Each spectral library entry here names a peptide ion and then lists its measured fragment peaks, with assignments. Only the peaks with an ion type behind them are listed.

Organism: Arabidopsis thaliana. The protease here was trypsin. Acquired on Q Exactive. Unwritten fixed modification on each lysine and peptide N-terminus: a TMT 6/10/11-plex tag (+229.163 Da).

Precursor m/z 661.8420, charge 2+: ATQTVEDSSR
158.093 Th / 20 [y1-17], 173.129 Th / 4 [TV-28 internal], 175.072 Th / 4 [SS internal], 175.119 Th / 39 [y1], 201.124 Th / 4 [TV internal], 202.119 Th / 3 [TQ-28 internal], 212.103 Th / 4 [TQ-18 internal], 230.114 Th / 11 [TQ internal], 230.170 Th / 60 [tag ion], 245.077 Th / 3 [ED internal]
245.125 Th / 15 [y2-17], 262.151 Th / 9 [y2], 273.213 Th / 23 [a1], 301.208 Th / 28 [b1], 331.175 Th / 9 [y3-18], 332.157 Th / 9 [y3-17], 349.183 Th / 100 [y3], 374.261 Th / 7 [a2], 384.245 Th / 4 [b2-18], 402.256 Th / 19 [b2]
447.183 Th / 7 [y4-17], 464.211 Th / 24 [y4], 502.319 Th / 8 [a3], 512.304 Th / 3 [b3-18], 530.315 Th / 32 [b3], 593.253 Th / 6 [y5], 603.367 Th / 12 [a4], 613.352 Th / 13 [b4-18], 631.362 Th / 47 [b4], 652.837 Th / 7 [precursor-18^2+]
692.322 Th / 8 [y6], 702.436 Th / 6 [a5], 712.420 Th / 4 [b5-18], 730.431 Th / 18 [b5], 793.370 Th / 11 [y7], 859.474 Th / 10 [b6], 904.402 Th / 5 [y8-17], 921.428 Th / 7 [y8], 974.501 Th / 24 [b7], 1022.476 Th / 15 [y9]
Assignment confidence: near certain

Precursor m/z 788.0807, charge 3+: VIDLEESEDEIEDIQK
189.087 Th / 6 [ES-28 internal], 199.072 Th / 13 [ES-18 internal], 217.082 Th / 19 [ES internal], 227.066 Th / 9 [ED-18 internal], 230.170 Th / 75 [tag ion], 245.077 Th / 25 [ED internal], 301.244 Th / 17 [a1], 314.098 Th / 5 [SED-18 internal], 329.239 Th / 27 [b1], 332.109 Th / 12 [SED internal]
358.161 Th / 6 [DLE internal], 376.276 Th / 62 [y1], 442.323 Th / 19 [b2], 487.306 Th / 16 [y2-17], 504.335 Th / 48 [y2], 557.350 Th / 100 [b3], 617.418 Th / 21 [y3], 670.434 Th / 44 [b4], 732.445 Th / 20 [y4], 771.482 Th / 9 [a5]
799.476 Th / 57 [b5], 861.487 Th / 14 [y5], 900.526 Th / 6 [a6], 928.519 Th / 28 [b6], 974.572 Th / 5 [y6], 997.543 Th / 10 [b7-18], 1015.549 Th / 7 [b7], 1259.619 Th / 20 [b9]
Assignment confidence: near certain

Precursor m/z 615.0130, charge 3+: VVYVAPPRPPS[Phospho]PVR
136.076 Th / 29 [immonium Y], 158.092 Th / 10 [y1-17], 169.097 Th / 4 [AP internal], 171.112 Th / 4 [VA internal], 175.119 Th / 59 [y1], 195.113 Th / 4 [PP internal], 230.170 Th / 78 [tag ion], 235.144 Th / 19 [VY-28 internal], 254.161 Th / 5 [PR internal], 263.139 Th / 20 [VY internal]
266.150 Th / 5 [APP internal], 301.244 Th / 34 [a1], 329.238 Th / 50 [b1], 351.214 Th / 14 [PPR internal], 371.240 Th / 36 [y3], 400.312 Th / 6 [a2], 422.251 Th / 6 [APPR internal], 428.307 Th / 72 [b2], 440.262 Th / 14 [y4-98], 492.792 Th / 10 [y9-98^2+]
537.314 Th / 4 [y5-98], 556.344 Th / 6 [b8^2+], 563.376 Th / 15 [a3], 582.355 Th / 4 [precursor-98^3+], 591.370 Th / 100 [b3], 634.366 Th / 23 [y6-98], 662.445 Th / 5 [a4], 690.437 Th / 50 [b4], 708.907 Th / 6 [y13-98^2+], 761.477 Th / 34 [b5]
Assignment confidence: near certain